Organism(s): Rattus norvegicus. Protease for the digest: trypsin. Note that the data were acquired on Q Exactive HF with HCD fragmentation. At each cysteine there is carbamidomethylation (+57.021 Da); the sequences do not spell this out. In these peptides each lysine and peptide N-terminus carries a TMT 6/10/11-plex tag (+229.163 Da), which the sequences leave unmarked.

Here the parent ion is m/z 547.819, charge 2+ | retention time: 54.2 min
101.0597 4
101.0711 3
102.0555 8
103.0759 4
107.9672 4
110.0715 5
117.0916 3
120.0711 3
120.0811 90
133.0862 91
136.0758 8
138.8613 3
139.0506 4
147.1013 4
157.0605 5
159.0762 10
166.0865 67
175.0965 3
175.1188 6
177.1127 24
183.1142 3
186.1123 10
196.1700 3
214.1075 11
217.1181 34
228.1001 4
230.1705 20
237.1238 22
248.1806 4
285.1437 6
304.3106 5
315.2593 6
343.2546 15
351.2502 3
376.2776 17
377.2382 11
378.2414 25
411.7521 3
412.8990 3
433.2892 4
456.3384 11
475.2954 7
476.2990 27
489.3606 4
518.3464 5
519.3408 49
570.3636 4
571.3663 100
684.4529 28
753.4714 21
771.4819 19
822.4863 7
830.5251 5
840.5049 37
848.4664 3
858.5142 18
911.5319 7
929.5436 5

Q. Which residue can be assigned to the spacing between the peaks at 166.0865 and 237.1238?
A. Subtraction gives 71.0373, which matches the residue mass of alanine (A) (71.0371).

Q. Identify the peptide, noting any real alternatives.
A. ILDLSSAF
Estimated confidence: secure
Lower-ranked matches: none close

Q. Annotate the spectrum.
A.
571.3663,b3
120.0811,imm F
166.0865,y1
840.5049,b6-H2O
684.4529,b4
237.1238,y2
753.4714,b5-H2O
230.1705,cleaved tag
771.4819,b5
858.5142,b6
343.2546,b1
456.3384,b2
159.0762,internal-SA
315.2593,a1
929.5436,b7
830.5251,a6

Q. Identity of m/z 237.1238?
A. For m/z 237.1238, the assignment is y2: the last 2 residues (AF), charge 1+.

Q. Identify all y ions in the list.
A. y1 and y2.